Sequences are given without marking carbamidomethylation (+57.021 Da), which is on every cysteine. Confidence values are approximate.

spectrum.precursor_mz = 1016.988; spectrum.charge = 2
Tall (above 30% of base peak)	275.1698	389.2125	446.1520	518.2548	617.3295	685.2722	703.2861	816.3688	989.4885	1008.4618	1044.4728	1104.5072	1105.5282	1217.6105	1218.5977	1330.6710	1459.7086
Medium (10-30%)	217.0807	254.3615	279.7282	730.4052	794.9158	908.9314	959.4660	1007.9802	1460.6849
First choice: DTNDKELLDGSDLVENGAK (99%)
Modifications: none; Calculated monoisotopic mass: 2031.9597 Da; Bonds covered: 13 of 18; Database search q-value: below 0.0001; Taxon: Bacillus atrophaeus
Assigned peaks: 217.0807 b(2), 275.1698 y(3), 389.2125 y(4), 446.1520 b(4), 518.2548 y(5), 617.3295 y(6), 685.2722 b(6)-H2O, 703.2861 b(6), 730.4052 y(7), 816.3688 b(7), 908.9314 y(17)++, 959.4660 y(18)++, 989.4885 y(10), 1007.9802 precursor-H2O++, 1008.4618 precursor-NH3++, 1044.4728 b(9), 1104.5072 y(11), 1217.6105 y(12), 1330.6710 y(13), 1459.7086 y(14)

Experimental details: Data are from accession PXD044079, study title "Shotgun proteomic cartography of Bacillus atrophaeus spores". Sample from Bacillus atrophaeus ATCC 9372. Enzymatic digestion was performed using trypsin. Acquisition instrument: Q Exactive HF.